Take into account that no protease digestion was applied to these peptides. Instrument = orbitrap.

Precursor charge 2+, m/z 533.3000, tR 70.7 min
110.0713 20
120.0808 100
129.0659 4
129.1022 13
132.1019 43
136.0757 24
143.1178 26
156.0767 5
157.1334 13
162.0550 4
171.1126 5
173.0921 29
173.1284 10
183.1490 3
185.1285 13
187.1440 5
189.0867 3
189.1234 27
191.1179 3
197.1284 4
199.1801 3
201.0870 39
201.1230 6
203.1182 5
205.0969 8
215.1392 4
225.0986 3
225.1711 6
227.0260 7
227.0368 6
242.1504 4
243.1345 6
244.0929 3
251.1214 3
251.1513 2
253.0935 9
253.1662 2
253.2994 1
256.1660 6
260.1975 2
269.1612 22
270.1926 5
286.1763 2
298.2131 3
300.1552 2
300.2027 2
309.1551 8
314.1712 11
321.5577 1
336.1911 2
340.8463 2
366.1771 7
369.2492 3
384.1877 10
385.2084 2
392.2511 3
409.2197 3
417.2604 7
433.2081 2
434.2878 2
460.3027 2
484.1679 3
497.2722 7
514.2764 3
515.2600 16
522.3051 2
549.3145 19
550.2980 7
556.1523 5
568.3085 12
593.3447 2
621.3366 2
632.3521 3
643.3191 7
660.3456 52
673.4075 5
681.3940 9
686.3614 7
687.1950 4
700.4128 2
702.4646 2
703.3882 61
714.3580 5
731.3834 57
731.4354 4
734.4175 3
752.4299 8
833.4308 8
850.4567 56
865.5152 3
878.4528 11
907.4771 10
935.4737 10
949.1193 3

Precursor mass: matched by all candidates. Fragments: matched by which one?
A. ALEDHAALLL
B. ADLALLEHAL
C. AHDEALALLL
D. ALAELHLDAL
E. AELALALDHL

Answer E: AELALALDHL.

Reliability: very high, 99%
Identified fragments: H immonium at 110.0713 | y1 at 132.1019 | a2 at 173.0921 | b2 at 201.0870 | y2-H2O at 251.1513 | internal ALA at 256.1660 | y2 at 269.1612 | a3 at 286.1763 | internal LAL at 298.2131 | internal ALD at 300.1552 | b3 at 314.1712 | y3-H2O at 366.1771 | internal LALA at 369.2492 | y3 at 384.1877 | b4 at 385.2084 | y4 at 497.2722 | y5-H2O at 550.2980 | y5 at 568.3085 | y6 at 681.3940 | y7-H2O at 734.4175 | y7 at 752.4299 | y8 at 865.5152